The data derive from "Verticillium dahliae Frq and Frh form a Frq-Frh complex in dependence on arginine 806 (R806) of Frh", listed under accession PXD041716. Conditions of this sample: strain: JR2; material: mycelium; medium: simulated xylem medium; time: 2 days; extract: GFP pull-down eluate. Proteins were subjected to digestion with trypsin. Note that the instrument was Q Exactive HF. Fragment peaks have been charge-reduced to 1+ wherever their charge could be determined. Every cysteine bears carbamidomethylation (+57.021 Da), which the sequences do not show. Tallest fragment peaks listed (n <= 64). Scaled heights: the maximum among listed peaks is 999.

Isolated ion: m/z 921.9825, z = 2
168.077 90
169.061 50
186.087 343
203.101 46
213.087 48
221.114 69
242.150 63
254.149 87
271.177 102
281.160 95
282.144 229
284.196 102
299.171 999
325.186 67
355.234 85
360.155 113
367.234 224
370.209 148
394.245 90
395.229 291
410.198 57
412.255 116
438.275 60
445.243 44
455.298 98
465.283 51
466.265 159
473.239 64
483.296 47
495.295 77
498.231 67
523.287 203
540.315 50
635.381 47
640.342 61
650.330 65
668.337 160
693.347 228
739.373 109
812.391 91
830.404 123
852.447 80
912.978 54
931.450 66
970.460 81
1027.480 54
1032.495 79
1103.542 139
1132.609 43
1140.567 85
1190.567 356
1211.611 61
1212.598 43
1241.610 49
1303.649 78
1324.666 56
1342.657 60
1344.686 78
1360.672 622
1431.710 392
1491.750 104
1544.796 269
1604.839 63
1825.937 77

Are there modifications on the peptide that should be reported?
No, none.

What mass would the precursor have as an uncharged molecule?
Multiplying (m/z − 1.00728) by 2 gives a neutral mass of 1841.950 Da.

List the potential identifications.
QGILAGLSATTHPDFLTT (prob. 0.99)

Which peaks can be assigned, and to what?
168.077: b2-H2O+ | 169.061: b2-NH3+ | 186.087: b2+ | 203.101: y2-H2O+ | 213.087: int. PD | 221.114: y2+ | 242.150: int. LAG | 271.177: a3+ | 281.160: b3-H2O+ | 282.144: b3-NH3+ | 284.196: int. GIL | 299.171: b3+ | 355.234: int. GILA | 360.155: int. PDF | 394.245: b4-H2O+ | 395.229: b4-NH3+ | 412.255: b4+ | 455.298: a5+ | 465.283: b5-H2O+ | 466.265: b5-NH3+ | 473.239: int. PDFL | 483.296: b5+ | 523.287: b6-NH3+ | 540.315: b6+ | 635.381: b7-H2O+ | 693.347: y6+ | 812.391: y7-H2O+ | 830.404: y7+ | 912.978: p-H2O++ | 931.450: y8+ | 1032.495: y9+ | 1103.542: y10+ | 1132.609: b12-H2O+ | 1190.567: y11+ | 1303.649: y12+ | 1342.657: y13-H2O+ | 1344.686: b14-H2O+ | 1360.672: y13+ | 1431.710: y14+ | 1491.750: b15-H2O+ | 1544.796: y15+ | 1604.839: b16-H2O+